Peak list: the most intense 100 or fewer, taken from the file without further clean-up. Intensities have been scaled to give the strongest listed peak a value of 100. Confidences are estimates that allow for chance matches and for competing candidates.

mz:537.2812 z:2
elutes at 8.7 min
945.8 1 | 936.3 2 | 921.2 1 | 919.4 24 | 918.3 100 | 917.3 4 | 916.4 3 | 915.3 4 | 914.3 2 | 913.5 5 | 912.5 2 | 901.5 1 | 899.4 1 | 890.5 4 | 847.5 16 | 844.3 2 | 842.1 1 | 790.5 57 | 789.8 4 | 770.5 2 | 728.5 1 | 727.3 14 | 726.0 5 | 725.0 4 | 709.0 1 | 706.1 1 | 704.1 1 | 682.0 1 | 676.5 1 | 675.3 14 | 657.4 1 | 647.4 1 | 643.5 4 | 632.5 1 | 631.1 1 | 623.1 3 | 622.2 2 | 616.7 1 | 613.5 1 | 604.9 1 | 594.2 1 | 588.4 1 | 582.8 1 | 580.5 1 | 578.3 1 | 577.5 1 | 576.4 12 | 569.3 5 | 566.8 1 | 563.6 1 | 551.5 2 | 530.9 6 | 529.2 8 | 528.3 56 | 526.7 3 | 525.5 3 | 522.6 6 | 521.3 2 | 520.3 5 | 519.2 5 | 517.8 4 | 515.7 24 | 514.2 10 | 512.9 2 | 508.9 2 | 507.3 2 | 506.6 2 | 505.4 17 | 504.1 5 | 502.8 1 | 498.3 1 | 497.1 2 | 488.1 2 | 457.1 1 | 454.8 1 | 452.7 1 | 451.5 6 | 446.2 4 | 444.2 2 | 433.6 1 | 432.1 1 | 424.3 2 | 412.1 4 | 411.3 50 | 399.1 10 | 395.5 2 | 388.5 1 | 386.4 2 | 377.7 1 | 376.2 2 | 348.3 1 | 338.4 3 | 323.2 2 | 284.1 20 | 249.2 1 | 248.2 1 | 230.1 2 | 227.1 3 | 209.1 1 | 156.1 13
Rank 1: (+304.21)-AEAVDGAH
Chance of being right: 99%
Mass error: +0.4 ppm | Matched intensity: 57% | Species: Mus musculus | Cleavage: one end was not made by the enzyme
Matched peaks:
m/z 156.1: y1 +H
m/z 227.1: y2 +A
m/z 284.1: y3 +G
m/z 399.1: y4 +D
m/z 569.3: y6 +AV
m/z 376.2: b1 +(+304.21)-A
m/z 505.4: b2 +E
m/z 576.4: b3 +A
m/z 675.3: b4 +V
m/z 790.5: b5 +D
m/z 847.5: b6 +G
m/z 918.3: b7 +A
m/z 890.5: a7
m/z 528.3: p-H2O(2+)
m/z 506.6: b2 isotope
m/z 577.5: b3 isotope
m/z 676.5: b4 isotope
m/z 919.4: b7 isotope

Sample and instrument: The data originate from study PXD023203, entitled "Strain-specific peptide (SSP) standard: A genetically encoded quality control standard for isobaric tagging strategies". The sample was taken from Mus musculus. A TMTpro 16-plex reference sample built from liver proteomes of eight genetically divergent mouse strains serves as a standard to measure reporter-ion interference, using peptides carrying strain-specific missense variants. The same mixed standard was injected in triplicate with three acquisition methods (high-resolution MS2, SPS-MS3, real-time-search MS3), each with and without FAIMS ion mobility. The sample: material: liver; mixed channels: liver from 8 mouse strains (129S1/SvImJ, A/J, C57BL/6J, CAST/EiJ, NOD/ShiLtJ, NZO/HlLtJ, PWK/PhJ, WSB/EiJ). Protease used: trypsin. Precursors were fragmented using CID; instrument: Orbitrap Eclipse. Fragment masses are of low resolution, good to about 0.5 m/z.